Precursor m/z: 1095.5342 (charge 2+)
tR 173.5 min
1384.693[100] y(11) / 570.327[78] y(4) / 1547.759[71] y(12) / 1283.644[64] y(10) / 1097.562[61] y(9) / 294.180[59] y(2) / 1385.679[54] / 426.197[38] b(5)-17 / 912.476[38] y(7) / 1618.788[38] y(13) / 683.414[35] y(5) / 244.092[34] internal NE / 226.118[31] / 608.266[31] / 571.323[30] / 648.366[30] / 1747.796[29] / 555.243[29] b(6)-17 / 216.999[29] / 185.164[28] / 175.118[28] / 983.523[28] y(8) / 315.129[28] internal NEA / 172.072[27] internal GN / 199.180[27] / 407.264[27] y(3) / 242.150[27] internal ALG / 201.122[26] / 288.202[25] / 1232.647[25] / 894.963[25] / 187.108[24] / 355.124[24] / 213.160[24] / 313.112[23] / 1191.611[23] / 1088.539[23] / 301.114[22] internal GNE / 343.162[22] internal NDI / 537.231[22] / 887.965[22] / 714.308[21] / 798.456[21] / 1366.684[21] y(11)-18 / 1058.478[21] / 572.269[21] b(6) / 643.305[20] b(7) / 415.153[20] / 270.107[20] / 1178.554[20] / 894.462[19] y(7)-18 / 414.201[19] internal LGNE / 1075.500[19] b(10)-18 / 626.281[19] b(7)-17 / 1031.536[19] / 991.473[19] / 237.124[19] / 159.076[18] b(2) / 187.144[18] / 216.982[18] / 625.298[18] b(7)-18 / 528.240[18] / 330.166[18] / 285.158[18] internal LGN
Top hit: SALGNEAYTWNANDIYLFK
Estimated probability: 0.99
Other contenders: -
Modified residues: none; Elemental formula: C101H144N24O31; Theoretical neutral mass: 2189.0429 Da; Organism: Danio rerio; Measured neutral mass: 2189.054 Da

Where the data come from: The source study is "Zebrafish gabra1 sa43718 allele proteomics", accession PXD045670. Organism: Danio rerio. Experimental condition: material: whole brain homogenate. Protein cleavage by trypsin. The measurements were made on Q Exactive.